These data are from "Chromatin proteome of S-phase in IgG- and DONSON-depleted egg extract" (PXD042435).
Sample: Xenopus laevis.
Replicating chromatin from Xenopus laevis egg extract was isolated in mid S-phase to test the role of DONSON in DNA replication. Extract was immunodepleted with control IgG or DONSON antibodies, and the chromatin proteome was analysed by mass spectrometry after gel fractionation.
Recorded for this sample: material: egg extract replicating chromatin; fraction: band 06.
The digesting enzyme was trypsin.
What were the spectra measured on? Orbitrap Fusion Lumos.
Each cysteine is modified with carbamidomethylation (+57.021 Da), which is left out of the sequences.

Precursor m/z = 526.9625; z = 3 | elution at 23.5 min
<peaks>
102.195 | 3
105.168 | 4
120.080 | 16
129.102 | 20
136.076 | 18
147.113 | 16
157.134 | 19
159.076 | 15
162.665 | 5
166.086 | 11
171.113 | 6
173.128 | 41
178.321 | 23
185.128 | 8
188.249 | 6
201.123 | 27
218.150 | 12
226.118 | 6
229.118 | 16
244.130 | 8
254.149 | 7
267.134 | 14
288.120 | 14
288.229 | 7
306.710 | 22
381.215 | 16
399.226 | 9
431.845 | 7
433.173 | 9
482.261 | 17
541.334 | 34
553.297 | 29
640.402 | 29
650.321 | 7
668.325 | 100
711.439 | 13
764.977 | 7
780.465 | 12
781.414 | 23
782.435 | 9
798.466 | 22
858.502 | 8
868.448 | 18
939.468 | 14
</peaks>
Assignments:
y1-H2O 129.102
imm Y 136.076
y1 147.113
a2 157.134
internal AS 159.076
internal VA 171.113
b2 185.128
y2-NH3 201.123
y2 218.150
internal DL 229.118
internal KD 244.130
internal DAT 288.120
y3 381.215
internal DLVA 399.226
y4 482.261
b5 541.334
y5 553.297
b6 640.402
y6 668.325
b7 711.439
b8-H2O 780.465
y7 781.414
b8 798.466
y8 868.448
Rank 1: ALKDLVASIDATYAK (prob. 99%)
Mods: none; Chemical formula: C71H119N17O23; Mass error: -0.5 ppm; Matched intensity: 69%; Bonds covered: 11 of 14; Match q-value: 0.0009; Organism: Xenopus laevis; Precursor neutral mass: 1577.866 Da; Order not shown by the fragments: A1-L2, K3-L5